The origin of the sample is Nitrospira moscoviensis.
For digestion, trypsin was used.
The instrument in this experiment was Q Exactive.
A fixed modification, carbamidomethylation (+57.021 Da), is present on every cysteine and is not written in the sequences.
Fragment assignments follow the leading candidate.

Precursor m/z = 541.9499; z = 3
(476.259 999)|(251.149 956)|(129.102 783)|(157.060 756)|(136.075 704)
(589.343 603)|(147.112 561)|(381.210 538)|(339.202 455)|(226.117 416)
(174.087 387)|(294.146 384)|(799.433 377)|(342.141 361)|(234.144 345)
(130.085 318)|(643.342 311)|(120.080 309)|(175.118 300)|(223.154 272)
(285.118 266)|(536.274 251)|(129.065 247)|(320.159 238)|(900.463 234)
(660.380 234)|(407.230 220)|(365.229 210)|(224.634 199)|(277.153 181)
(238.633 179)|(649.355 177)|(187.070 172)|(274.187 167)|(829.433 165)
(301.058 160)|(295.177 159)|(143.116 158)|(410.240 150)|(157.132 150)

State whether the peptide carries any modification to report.
Yes - oxidation on M13.

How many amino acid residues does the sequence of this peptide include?
Number of residues: 14.

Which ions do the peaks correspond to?
147.11 y1; 294.15 y2; 407.23 y3; 536.27 y4; 649.36 y5; 251.15 b2; 476.26 b4; 238.63 b4 2+; 589.34 b5; 295.18 b5 2+; 660.38 b6; 129.10 y1-H2O; 130.09 y1-NH3; 900.46 y8-CH4SO; 223.15 a2; 339.20 int. LPQ; 410.24 int. PQLA

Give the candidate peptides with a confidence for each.
#1 HLPQLAADELELM[Oxidation]K (99%)

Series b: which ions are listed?
b2, b4, b5 and b6.

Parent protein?
Putative Cytochrome c (NITMOv2_0573, A0A0K2G829), residues 157 to 170.

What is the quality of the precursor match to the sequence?
The calculated m/z is 541.9519, so the error is -3.6 ppm.

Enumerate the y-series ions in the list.
y1, y2, y3, y4 and y5.